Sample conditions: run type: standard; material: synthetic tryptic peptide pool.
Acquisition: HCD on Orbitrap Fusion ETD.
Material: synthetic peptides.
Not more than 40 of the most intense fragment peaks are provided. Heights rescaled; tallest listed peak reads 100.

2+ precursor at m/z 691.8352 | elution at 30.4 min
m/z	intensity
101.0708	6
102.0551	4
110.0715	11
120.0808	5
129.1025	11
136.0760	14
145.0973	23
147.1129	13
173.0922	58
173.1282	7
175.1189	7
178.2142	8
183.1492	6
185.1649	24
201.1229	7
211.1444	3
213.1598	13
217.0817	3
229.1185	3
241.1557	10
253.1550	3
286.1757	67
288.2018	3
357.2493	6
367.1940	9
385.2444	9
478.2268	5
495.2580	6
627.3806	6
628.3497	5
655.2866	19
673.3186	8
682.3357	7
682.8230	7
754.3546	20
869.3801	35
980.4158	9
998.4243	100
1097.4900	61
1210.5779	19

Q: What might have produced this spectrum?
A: TALVEDVC[+57.0215]QGYK
Posterior probability: 99%

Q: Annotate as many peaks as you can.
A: y(8) at 998.4243 | b(3) at 286.1757 | y(9) at 1097.4900 | b(2) at 173.0922 | y(7) at 869.3801 | int(LV-CO) at 185.1649 | a(2) at 145.0973 | y(6) at 754.3546 | y(10) at 1210.5779 | y(5) at 655.2866 | Y immonium at 136.0760 | y(1) at 147.1129 | int(LV) at 213.1598 | y(1)-H2O at 129.1025 | b(4) at 385.2444 | y(8)-H2O at 980.4158 | y(3) at 367.1940 | int(VE-CO) at 201.1229 | parent-H2O++ at 682.8230 | y(4) at 495.2580 | Q immonium at 101.0708 | a(4) at 357.2493 | y(4)-NH3 at 478.2268 | E immonium at 102.0551 | int(VE) at 229.1185

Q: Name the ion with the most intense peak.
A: m/z 998.4243 corresponds to y(8), i.e. the last 8 residues (EDVCQGYK), charge 1+.

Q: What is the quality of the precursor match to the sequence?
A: Calc. m/z 691.8347, error +0.8 ppm.

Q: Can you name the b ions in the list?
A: b2, b3 and b4.